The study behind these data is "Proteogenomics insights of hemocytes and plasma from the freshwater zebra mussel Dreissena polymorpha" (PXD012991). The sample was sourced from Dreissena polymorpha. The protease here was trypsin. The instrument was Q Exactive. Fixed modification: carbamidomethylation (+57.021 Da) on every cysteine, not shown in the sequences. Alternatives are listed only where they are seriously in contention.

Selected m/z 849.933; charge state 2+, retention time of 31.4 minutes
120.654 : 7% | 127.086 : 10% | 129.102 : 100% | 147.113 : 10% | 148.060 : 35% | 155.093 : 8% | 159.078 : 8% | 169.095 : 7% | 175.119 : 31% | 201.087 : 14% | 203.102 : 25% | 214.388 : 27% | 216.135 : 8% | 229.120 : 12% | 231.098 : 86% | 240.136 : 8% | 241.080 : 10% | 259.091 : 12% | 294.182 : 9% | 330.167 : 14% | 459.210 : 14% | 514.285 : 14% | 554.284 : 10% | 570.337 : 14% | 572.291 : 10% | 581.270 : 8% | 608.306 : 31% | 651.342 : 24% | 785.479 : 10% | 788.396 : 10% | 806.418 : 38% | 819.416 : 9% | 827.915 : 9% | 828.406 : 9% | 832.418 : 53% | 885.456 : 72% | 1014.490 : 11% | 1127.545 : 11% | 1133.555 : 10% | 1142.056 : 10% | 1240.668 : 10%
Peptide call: TEVELLEPHHHVMK - 0.99
Mods: none | Molecular formula: C75H119N21O22S | Intensity explained: 54% | Organism: Dreissena polymorpha | Observed mass: 1697.851 Da
Annotation:
| m/z | ion |
|---|---|
| 129.102 | y1-18 |
| 147.113 | y1 |
| 203.102 | a2 |
| 231.098 | b2 |
| 330.167 | b3 |
| 459.210 | b4 |
| 514.285 | y4 |
| 554.284 | b5-18 |
| 572.291 | b5 |
| 608.306 | internal PHHHV |
| 651.342 | y5 |
| 788.396 | y6 |
| 885.456 | y7 |
| 1014.490 | y8 |
| 1240.668 | y10 |